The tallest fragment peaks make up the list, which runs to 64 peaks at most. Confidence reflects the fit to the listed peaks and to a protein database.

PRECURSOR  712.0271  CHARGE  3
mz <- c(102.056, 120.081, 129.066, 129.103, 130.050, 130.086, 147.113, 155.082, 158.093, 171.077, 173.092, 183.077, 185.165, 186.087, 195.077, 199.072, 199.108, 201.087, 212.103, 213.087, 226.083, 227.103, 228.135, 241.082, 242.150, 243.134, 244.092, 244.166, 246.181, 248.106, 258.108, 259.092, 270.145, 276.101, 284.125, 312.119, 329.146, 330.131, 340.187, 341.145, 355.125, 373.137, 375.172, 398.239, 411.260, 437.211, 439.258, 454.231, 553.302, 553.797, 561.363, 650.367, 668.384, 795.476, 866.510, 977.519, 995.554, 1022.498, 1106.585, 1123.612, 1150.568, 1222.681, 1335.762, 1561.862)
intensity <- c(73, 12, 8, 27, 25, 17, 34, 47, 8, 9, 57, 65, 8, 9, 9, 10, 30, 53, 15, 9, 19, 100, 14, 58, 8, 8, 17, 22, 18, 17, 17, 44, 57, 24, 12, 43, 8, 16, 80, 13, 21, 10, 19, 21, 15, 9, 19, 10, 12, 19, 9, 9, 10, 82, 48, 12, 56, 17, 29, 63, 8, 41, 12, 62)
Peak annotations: y1 +K 147.113, y2 +V 246.181, y5 +TTI 561.363, y7 +PH 795.476, y7++ 398.239, y8 +A 866.510, y9 +E 995.554, y10 +Q 1123.612, y11 +V 1222.681, y12 +L 1335.762, y12++ 668.384, y14 +PE 1561.862, b2 +EA 201.087, b3 +E 330.131, y1-H2O 129.103, y1-NH3 130.086, y10-NH3 1106.585, y10-H2O++ 553.302, y10-NH3++ 553.797, b2-H2O 183.077, b3-H2O 312.119, a1 102.056, a2 173.092, internal PE-CO 199.108, internal NP 212.103, internal EN-H2O 226.083, internal PE 227.103, internal VQ 228.135, internal EE-H2O 241.082, internal EL 243.134, internal EN 244.092, internal QE 258.108, internal EE 259.092, internal QEA 329.146, internal PEL 340.187, internal ENP 341.145, internal EEN-H2O 355.125, internal EEN 373.137, internal PELV 439.258, internal NPEL 454.231
ID: EAEENPELVQEAPHTTIVK
Posterior probability: 99%
Next best: nothing close
Modifications: none | Elemental formula: C92H148N24O34 | Share of listed intensity explained: 78% | From protein: Probable glycine dehydrogenase (decarboxylating) subunit 2 (gcvPB, P54377) | Protein positions: 450-468 | Measured neutral mass: 2133.059 Da | Order not fixed by the main ion series: E1-A2, E4-N5, P6-E7, P13-H14, T15-I17

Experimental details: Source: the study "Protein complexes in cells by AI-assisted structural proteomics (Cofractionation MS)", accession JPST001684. The sample is from Bacillus subtilis subsp. subtilis str. 168. Sample details: strain: 168. Enzymatic digestion was performed using trypsin. The data come from Q Exactive.